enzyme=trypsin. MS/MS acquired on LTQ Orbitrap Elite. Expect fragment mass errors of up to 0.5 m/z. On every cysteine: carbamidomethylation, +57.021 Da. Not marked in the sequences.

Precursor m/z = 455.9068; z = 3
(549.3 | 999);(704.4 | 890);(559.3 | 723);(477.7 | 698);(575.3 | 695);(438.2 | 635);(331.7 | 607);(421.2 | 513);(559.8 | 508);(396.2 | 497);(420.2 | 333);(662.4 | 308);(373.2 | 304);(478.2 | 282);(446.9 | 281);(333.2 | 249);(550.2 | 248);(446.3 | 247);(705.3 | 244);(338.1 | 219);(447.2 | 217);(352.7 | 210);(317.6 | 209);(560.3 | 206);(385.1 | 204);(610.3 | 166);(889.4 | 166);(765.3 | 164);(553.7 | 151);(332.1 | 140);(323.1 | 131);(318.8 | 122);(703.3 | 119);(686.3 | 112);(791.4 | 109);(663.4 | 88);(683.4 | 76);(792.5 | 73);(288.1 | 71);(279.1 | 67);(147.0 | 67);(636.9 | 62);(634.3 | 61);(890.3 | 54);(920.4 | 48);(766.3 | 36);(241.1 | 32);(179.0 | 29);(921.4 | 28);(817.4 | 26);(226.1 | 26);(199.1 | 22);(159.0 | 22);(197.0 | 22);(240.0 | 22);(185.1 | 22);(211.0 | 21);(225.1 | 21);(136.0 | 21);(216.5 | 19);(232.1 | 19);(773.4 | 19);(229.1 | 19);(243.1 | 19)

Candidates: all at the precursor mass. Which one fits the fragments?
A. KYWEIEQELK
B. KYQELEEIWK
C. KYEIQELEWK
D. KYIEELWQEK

The peptide is KYQELEEIWK (B). The counts of b and y ions that match are 5 for A, 17 for B, 14 for C and 6 for D.

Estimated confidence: high
Interpreted peaks:
ion	m/z
b(4)	549.3
y(5)	704.4
y(4)	575.3
b(5)++	331.7
b(6)++	396.2
b(3)	420.2
b(5)	662.4
y(2)	333.2
b(4) M+1	550.2
y(3)	446.3
y(5) M+1	705.3
y(5)++	352.7
b(9)++ or y(9)-H2O++	610.3
y(5)-H2O	686.3
b(6)	791.4
b(5) M+1	663.4
y(4)++	288.1
b(7)	920.4
b(7) M+1	921.4
y(6)	817.4
imm. W	159.0
imm. Y	136.0
b(6)-H2O	773.4